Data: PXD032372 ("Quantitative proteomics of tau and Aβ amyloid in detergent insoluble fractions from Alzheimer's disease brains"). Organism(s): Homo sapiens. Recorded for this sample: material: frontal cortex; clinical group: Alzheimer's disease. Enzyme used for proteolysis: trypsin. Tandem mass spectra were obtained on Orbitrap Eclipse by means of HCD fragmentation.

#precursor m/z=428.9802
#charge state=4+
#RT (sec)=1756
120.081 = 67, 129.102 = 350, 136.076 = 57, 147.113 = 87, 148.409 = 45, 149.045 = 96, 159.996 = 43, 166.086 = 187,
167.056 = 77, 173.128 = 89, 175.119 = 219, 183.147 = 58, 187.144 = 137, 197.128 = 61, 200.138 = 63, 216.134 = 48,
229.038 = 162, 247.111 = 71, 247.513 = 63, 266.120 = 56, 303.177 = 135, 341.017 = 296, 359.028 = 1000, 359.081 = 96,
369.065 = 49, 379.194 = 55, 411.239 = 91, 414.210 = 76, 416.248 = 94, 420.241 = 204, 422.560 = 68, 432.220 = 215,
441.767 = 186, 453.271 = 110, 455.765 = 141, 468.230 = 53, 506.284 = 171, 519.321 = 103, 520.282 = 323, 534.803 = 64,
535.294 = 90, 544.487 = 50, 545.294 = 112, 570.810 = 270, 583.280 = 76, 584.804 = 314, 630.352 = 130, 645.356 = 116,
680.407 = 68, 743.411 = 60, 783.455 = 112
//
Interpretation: RLSQRPTAEELEQR
ID confidence: high, 99%
Other possibilities: none in contention
PTMs: none
Elemental formula: C70H121N25O25
From protein: Phosphatase and actin regulator 1 (PHACTR1, Q9C0D0)
Species: Homo sapiens
Fragment assignments: 520.282 (b9 2+), 584.804 (b10 2+), 175.119 (y1), 432.220 (y3), 420.241 (b7 2+), 455.765 (b8 2+), 303.177 (y2), 545.294 (y4), 411.239 (b7-H2O 2+), 414.210 (y3-H2O)